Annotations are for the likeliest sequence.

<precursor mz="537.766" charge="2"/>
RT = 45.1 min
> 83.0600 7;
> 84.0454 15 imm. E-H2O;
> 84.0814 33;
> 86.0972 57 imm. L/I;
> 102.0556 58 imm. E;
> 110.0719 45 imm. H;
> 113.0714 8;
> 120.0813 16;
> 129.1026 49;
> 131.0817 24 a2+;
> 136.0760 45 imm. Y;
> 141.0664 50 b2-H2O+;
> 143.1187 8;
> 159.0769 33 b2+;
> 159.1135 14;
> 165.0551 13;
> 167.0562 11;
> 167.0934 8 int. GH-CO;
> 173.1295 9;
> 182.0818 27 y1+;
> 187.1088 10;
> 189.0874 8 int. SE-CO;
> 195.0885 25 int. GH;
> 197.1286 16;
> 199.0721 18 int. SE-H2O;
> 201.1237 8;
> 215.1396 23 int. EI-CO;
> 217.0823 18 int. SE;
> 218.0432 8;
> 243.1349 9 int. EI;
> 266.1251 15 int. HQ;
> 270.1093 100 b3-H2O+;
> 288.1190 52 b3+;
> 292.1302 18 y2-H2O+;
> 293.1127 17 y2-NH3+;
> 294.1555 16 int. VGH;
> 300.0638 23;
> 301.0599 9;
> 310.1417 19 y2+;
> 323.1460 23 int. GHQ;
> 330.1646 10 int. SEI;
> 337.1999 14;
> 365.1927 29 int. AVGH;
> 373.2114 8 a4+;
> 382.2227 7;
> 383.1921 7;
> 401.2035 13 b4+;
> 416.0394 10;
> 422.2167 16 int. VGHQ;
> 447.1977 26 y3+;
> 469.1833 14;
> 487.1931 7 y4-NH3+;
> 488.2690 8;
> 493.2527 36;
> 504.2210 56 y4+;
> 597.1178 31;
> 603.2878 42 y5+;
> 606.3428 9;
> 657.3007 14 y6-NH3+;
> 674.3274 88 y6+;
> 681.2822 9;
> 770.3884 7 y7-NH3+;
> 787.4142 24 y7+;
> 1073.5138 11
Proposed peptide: ASEIAVGHQY
Estimated probability: 0.99
Formula: C47H71N13O16 | Calculated mass: 1073.5142 Da | Intensity explained: 73% | Cleavages seen: 8 of 9 | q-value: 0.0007 | From protein: Solute carrier family 25 member 35 (SLC25A35, Q3KQZ1) | Residues: 135-144 | Precursor neutral mass: 1073.517 Da | Order taken from the database: A1-S2

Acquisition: The sample was sourced from Homo sapiens. Conditions of this sample: extract: MHC class I immunoprecipitated peptides. The workflow contained no protease digestion step. Acquisition was done on orbitrap.